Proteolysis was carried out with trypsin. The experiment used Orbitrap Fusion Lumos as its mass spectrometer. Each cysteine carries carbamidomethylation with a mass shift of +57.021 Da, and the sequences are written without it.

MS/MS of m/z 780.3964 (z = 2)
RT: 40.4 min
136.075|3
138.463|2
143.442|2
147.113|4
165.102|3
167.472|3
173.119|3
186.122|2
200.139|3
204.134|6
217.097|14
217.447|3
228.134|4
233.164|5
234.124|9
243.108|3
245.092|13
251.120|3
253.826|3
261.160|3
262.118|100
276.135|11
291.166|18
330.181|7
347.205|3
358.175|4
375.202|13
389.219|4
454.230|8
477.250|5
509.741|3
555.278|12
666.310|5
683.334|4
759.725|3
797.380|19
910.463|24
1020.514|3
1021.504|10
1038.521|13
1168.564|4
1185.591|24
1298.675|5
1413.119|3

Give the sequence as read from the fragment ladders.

The neutral mass is 1558.778 Da for the 2+ precursor at m/z 780.3964.

y ions in order from the C-terminus, measured from water plus a proton (19.018):
y1 147.113: +128.095 = K
y2 204.134: +57.021 = G
y3 291.166: +87.032 = S
y4 454.230: +163.064 = Y
y5 555.278: +101.048 = T
y6 683.334: +128.056 = Q
y7 797.380: +114.046 = N
y8 910.463: +113.083 = L/I
y9 1038.521: +128.058 = Q
y10 1185.591: +147.070 = F
y11 1298.675: +113.084 = L/I
Final y -> MH+: 261.11 = a gap that fits F + N (order open)

b ions read from the N-terminal end; the starting point is a proton (1.007):
b2 262.118: +261.111 = a gap that fits F + N (order open)
b3 375.202: +113.084 = L/I

What the steps support is [gap 261.111]LFQLNQTYSGK; they leave the rest open. L = Leu or Ile.

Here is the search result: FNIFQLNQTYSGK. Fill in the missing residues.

261.111 Da is FN, whose residues add up to 261.111.
The peptide's calculated mass is 1558.778 Da.

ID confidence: near certain, 99%
Fragment matches: 136.075 (immonium Y), 147.113 (y1), 186.122 (y2-18), 200.139 (internal NI-28), 204.134 (y2), 228.134 (internal NI), 233.164 (internal IF-28), 234.124 (a2), 243.108 (internal NQ), 245.092 (b2-17), 261.160 (internal IF), 262.118 (b2), 276.135 (internal FQ), 291.166 (y3), 347.205 (a3), 358.175 (b3-17), 375.202 (b3), 389.219 (internal IFQ), 454.230 (y4), 555.278 (y5), 666.310 (y6-17), 683.334 (y6), 797.380 (y7), 910.463 (y8), 1020.514 (y9-18), 1021.504 (y9-17), 1038.521 (y9), 1168.564 (y10-17), 1185.591 (y10), 1298.675 (y11)